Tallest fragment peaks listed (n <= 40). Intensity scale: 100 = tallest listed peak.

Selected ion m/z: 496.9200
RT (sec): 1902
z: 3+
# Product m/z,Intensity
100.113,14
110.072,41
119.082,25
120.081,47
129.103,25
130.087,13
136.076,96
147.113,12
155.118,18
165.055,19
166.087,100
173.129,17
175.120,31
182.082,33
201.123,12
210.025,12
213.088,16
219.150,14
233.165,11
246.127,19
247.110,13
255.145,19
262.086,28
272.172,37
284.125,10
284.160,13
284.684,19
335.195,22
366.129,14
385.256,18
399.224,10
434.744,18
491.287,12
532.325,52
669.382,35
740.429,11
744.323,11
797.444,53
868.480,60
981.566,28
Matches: {"VM(+15.99)TC(+57.02)LAGAHFLPR": 0.99}
Elemental formula: C65H105N19O17S2 | Explained intensity: 52% | Cleavages seen: 10 of 12 | Taxon: Homo sapiens | Neutral mass: 1487.738 Da
Fragment matches: 110.072: imm. H; 120.081: imm. F; 175.120: y1; 247.110: b2; 255.145: y2-NH3; 262.086: internal-TC(+57.02); 272.172: y2; 284.160: b3-CH4SO; 335.195: y5 2+; 385.256: y3; 399.224: y7 2+; 434.744: y8 2+; 491.287: y9 2+; 532.325: y4; 669.382: y5; 740.429: y6; 797.444: y7; 868.480: y8; 981.566: y9

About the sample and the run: Species: Homo sapiens. The sample: material: ejaculated spermatozoa. The sample was digested using trypsin. Spectra were acquired by HCD fragmentation.